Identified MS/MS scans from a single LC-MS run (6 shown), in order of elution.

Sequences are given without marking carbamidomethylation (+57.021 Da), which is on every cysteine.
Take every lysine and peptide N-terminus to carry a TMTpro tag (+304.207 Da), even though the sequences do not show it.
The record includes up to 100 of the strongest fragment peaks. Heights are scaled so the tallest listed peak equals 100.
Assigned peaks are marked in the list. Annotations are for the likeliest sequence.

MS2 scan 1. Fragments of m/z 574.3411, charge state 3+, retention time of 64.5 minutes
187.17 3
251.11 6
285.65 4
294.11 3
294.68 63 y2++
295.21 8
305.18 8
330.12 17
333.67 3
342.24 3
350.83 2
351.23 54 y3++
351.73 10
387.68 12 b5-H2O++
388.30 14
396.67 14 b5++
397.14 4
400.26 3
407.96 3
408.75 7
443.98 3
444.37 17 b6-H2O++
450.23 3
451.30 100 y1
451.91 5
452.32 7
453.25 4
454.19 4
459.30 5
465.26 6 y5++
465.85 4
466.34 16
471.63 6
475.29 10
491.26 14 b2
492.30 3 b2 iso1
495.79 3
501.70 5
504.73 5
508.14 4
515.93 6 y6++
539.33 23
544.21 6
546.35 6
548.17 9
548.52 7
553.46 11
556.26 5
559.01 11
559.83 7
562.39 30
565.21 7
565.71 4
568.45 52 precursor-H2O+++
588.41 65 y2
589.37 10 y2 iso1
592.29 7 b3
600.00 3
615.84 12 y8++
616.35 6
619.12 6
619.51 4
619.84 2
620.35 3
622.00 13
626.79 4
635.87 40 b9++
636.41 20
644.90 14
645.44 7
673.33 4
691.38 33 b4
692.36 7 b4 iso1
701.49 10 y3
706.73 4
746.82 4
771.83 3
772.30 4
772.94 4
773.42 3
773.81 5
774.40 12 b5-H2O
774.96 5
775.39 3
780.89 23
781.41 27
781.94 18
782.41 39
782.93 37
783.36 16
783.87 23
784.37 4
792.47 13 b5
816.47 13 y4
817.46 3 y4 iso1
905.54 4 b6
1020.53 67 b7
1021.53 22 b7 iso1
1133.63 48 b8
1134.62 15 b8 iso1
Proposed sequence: ADTVTLDLHK, probability 99%
Precursor error: -0.1 ppm
Share of listed intensity explained: 54%
Cleavages seen: 8 of 9
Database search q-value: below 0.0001
Neutral mass: 1720.001 Da

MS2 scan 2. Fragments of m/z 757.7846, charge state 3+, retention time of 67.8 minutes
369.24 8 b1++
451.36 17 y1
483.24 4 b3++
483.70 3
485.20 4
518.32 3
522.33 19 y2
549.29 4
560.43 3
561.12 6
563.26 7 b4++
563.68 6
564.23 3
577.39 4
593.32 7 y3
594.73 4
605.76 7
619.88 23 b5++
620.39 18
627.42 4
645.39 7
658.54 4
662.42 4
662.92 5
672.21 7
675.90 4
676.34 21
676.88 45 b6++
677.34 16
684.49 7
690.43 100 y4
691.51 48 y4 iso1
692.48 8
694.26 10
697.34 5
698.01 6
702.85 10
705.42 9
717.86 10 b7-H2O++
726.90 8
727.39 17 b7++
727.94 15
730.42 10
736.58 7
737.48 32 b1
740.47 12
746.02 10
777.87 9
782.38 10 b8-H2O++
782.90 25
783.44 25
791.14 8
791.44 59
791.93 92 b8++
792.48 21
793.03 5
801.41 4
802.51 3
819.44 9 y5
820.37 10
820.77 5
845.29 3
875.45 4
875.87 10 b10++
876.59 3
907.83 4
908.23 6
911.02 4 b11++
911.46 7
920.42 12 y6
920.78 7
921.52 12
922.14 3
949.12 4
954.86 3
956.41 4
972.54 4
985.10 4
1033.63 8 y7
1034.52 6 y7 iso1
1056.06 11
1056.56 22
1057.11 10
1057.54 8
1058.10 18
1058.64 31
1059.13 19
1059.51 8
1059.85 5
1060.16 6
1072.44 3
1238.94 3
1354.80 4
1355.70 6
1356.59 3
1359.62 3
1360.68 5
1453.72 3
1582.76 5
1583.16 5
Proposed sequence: KPMCILTEPAAK, probability 99%
Precursor error: +0.3 ppm
Share of listed intensity explained: 42%
Cleavages seen: 10 of 11
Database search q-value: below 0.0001
Neutral mass: 2270.332 Da

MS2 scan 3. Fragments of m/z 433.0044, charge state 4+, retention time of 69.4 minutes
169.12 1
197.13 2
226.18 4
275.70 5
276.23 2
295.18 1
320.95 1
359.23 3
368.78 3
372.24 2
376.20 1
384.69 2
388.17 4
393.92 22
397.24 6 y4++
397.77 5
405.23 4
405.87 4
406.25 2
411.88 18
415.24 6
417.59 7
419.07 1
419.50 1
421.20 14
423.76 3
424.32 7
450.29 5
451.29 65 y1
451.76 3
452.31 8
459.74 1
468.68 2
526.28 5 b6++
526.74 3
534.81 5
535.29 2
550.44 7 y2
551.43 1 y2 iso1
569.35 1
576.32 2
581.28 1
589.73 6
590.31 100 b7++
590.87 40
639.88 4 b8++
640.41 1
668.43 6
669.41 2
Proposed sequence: HFFTVDQVK, probability 99%
Precursor error: +1.7 ppm
Share of listed intensity explained: 47%
Cleavages seen: 4 of 8
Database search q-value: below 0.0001
Neutral mass: 1727.988 Da

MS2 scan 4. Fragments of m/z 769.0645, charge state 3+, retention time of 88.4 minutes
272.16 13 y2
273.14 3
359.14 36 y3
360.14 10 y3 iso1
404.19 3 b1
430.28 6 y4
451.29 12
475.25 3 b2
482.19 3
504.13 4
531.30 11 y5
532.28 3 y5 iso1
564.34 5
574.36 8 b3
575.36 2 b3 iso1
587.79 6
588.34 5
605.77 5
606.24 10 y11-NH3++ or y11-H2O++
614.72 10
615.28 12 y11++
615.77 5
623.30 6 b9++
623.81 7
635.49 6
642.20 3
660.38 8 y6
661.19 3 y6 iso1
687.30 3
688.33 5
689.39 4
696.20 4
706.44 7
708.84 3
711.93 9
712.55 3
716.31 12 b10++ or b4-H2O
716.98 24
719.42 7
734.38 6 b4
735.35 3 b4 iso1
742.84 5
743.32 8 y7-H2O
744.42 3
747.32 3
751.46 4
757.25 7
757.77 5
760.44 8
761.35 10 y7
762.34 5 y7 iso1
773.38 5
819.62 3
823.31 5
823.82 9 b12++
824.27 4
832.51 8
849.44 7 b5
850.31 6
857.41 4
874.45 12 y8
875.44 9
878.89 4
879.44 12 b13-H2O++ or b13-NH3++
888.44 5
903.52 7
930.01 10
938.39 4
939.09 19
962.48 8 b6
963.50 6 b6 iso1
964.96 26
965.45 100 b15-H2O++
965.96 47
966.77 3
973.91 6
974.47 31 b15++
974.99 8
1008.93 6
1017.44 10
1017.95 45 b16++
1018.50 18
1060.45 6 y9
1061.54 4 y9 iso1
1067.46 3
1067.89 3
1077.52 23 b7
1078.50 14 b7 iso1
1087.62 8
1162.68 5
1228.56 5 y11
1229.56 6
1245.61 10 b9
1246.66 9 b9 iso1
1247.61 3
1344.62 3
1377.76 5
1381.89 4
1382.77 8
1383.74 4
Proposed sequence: VAVCDIDPAWLTETASPR, probability 99%
Precursor error: -1.2 ppm
Share of listed intensity explained: 52%
Cleavages seen: 15 of 17
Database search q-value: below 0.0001
Neutral mass: 2304.172 Da

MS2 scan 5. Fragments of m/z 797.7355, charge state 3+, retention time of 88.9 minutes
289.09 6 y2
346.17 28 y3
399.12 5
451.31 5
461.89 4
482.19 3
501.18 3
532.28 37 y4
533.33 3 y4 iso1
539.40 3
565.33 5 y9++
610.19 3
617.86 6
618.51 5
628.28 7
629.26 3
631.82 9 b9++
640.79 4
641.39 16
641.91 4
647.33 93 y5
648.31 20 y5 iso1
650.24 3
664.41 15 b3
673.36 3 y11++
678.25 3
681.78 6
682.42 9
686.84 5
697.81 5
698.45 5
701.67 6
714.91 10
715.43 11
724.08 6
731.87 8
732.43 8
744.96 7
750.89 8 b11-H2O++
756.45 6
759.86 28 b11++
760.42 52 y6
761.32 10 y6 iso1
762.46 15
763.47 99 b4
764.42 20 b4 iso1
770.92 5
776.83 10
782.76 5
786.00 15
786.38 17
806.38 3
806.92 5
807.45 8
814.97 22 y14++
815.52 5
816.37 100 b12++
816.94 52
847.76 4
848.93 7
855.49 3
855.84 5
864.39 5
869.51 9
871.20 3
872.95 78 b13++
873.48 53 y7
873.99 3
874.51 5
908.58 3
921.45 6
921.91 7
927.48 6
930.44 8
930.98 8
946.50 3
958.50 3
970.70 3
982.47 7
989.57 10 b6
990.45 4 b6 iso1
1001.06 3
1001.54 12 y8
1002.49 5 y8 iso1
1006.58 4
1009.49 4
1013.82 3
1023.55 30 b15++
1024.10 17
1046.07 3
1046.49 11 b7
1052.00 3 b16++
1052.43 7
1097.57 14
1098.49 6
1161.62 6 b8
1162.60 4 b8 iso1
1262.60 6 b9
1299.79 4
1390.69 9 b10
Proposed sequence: MLDVPEGDTQQLIDWGNR, probability 99%
Precursor error: -0.6 ppm
Share of listed intensity explained: 63%
Cleavages seen: 13 of 17
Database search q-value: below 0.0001
Neutral mass: 2390.185 Da

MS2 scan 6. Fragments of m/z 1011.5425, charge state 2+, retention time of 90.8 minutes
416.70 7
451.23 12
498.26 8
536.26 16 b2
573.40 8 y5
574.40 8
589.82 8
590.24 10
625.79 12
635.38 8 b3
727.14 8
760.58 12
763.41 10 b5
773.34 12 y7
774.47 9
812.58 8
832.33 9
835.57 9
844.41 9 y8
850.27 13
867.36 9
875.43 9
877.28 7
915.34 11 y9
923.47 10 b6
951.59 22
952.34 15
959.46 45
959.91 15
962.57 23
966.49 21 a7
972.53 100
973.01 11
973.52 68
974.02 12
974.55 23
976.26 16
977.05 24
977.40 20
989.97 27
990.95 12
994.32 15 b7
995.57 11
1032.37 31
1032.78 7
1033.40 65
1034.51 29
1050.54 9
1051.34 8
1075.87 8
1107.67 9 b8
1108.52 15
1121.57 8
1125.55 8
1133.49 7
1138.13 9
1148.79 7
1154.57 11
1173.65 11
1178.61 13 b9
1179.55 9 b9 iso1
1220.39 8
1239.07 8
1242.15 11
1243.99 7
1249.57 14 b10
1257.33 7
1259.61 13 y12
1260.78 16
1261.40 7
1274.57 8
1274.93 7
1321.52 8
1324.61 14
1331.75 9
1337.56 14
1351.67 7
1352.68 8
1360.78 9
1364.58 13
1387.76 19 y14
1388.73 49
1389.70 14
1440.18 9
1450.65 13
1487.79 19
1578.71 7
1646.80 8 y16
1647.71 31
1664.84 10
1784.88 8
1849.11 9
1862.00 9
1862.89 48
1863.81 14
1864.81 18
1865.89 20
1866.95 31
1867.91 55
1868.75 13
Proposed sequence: ACVGACALAAAELTALR, probability 90%
Precursor error: -0.9 ppm
Share of listed intensity explained: 13%
Cleavages seen: 10 of 16
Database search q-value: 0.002
Neutral mass: 2021.070 Da

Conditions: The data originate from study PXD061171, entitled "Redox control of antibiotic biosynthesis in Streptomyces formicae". Source species: Streptomyces formicae. Experimental condition: material: whole-cell biomass; medium: SFM agar; time: 5 days growth. Digest: trypsin. Fragmentation by CID; spectra measured on Orbitrap Eclipse. The fragment scans are low resolution (about ±0.5 m/z).